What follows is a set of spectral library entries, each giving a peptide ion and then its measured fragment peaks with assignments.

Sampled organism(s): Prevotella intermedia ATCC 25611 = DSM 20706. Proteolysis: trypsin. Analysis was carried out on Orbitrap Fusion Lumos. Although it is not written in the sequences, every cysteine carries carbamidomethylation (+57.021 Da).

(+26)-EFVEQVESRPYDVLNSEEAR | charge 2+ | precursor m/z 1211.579
productMz = 109.611 | ab = 7.89
productMz = 112.732 | ab = 8.01
productMz = 141.620 | ab = 9.61
productMz = 152.278 | ab = 10.71
productMz = 153.236 | ab = 10.54
productMz = 175.118 | ab = 29.15 | label = y1
productMz = 178.247 | ab = 47.24
productMz = 216.078 | ab = 11.73
productMz = 217.081 | ab = 20.07 | label = ES internal
productMz = 227.389 | ab = 12.51
productMz = 235.106 | ab = 13.17
productMz = 246.156 | ab = 53.52 | label = y2
productMz = 261.593 | ab = 14.43
productMz = 275.138 | ab = 20.86 | label = a2
productMz = 297.497 | ab = 13.79
productMz = 300.119 | ab = 21.35
productMz = 303.134 | ab = 43.46 | label = b2
productMz = 375.199 | ab = 19.69 | label = y3
productMz = 402.202 | ab = 17.97 | label = b3
productMz = 452.250 | ab = 27.03
productMz = 475.302 | ab = 13.02
productMz = 531.240 | ab = 22.63 | label = b4
productMz = 541.167 | ab = 14.82
productMz = 598.384 | ab = 13.06
productMz = 768.375 | ab = 41.36 | label = y13^2+
productMz = 917.468 | ab = 100.00 | label = y8
productMz = 946.458 | ab = 29.13 | label = y16^2+
productMz = 947.299 | ab = 15.50
productMz = 1054.558 | ab = 29.30
productMz = 1102.553 | ab = 14.76
productMz = 1103.560 | ab = 18.86
productMz = 1118.561 | ab = 19.51
productMz = 1134.041 | ab = 36.28 | label = y19^2+
productMz = 1191.580 | ab = 21.02
productMz = 1202.569 | ab = 27.91 | label = precursor-H2O^2+
productMz = 1203.069 | ab = 77.39 | label = precursor-NH3^2+
productMz = 1292.606 | ab = 56.88 | label = y11
productMz = 1505.682 | ab = 48.83 | label = b12
productMz = 1506.689 | ab = 53.66 | label = b12 isotope
Chance of being right: 90%

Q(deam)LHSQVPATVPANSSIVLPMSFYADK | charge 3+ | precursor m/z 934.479
productMz = 169.097 | ab = 10.42 | label = PA internal
productMz = 252.134 | ab = 9.88 | label = PAT-H2O internal
productMz = 262.139 | ab = 6.26 | label = y2
productMz = 270.144 | ab = 6.92 | label = PAT internal
productMz = 283.140 | ab = 30.20 | label = PAN internal
productMz = 316.113 | ab = 5.41
productMz = 325.152 | ab = 5.44
productMz = 351.201 | ab = 4.68
productMz = 352.162 | ab = 7.87
productMz = 357.249 | ab = 4.20
productMz = 369.213 | ab = 6.27 | label = VPAT internal
productMz = 370.172 | ab = 13.59 | label = PANS internal
productMz = 380.192 | ab = 4.50 | label = b3
productMz = 384.189 | ab = 4.56
productMz = 394.171 | ab = 5.19
productMz = 398.171 | ab = 4.40 | label = SFY internal
productMz = 421.182 | ab = 8.12
productMz = 422.166 | ab = 6.58
productMz = 439.194 | ab = 8.69
productMz = 445.190 | ab = 4.93
productMz = 452.225 | ab = 6.21 | label = HSQV internal
productMz = 457.203 | ab = 4.39 | label = PANSS internal
productMz = 463.199 | ab = 6.40 | label = PMSF internal
productMz = 467.225 | ab = 5.29 | label = b4
productMz = 473.244 | ab = 6.54 | label = b9-H2O^2+
productMz = 496.241 | ab = 15.37 | label = y4
productMz = 543.337 | ab = 4.21
productMz = 552.278 | ab = 15.80
productMz = 570.287 | ab = 5.52 | label = PANSSI internal
productMz = 577.273 | ab = 10.10 | label = b5-H2O
productMz = 579.349 | ab = 5.74
productMz = 595.284 | ab = 18.96 | label = b5
productMz = 598.266 | ab = 4.33
productMz = 626.264 | ab = 5.80 | label = PMSFY internal
productMz = 643.309 | ab = 10.50 | label = y5
productMz = 669.359 | ab = 5.89
productMz = 676.343 | ab = 18.05 | label = b6-H2O
productMz = 693.367 | ab = 10.78
productMz = 694.352 | ab = 58.35 | label = b6
productMz = 697.301 | ab = 4.82 | label = PMSFYA internal
productMz = 707.361 | ab = 4.75 | label = b14-H2O^2+
productMz = 730.341 | ab = 12.33 | label = y6
productMz = 742.373 | ab = 6.59
productMz = 750.876 | ab = 4.87 | label = b15-H2O^2+
productMz = 812.330 | ab = 9.45
productMz = 870.937 | ab = 5.84
productMz = 940.421 | ab = 4.80 | label = y8-H2O
productMz = 945.480 | ab = 13.04 | label = b9-H2O
productMz = 958.433 | ab = 100.00 | label = y8
productMz = 963.489 | ab = 11.42 | label = b9
productMz = 1018.538 | ab = 4.89
productMz = 1026.536 | ab = 5.11
productMz = 1040.524 | ab = 4.43
productMz = 1044.550 | ab = 35.30 | label = b10-H2O
productMz = 1061.570 | ab = 7.74
productMz = 1062.558 | ab = 50.10 | label = b10
productMz = 1071.516 | ab = 35.94 | label = y9
productMz = 1130.608 | ab = 4.53
productMz = 1170.586 | ab = 39.84 | label = y10
productMz = 1283.664 | ab = 8.60 | label = y11
productMz = 1284.669 | ab = 9.14 | label = y11 isotope
productMz = 1370.700 | ab = 6.15 | label = y12
productMz = 1371.696 | ab = 6.92 | label = y12 isotope
productMz = 1739.865 | ab = 7.23 | label = y16
Chance of being right: 98%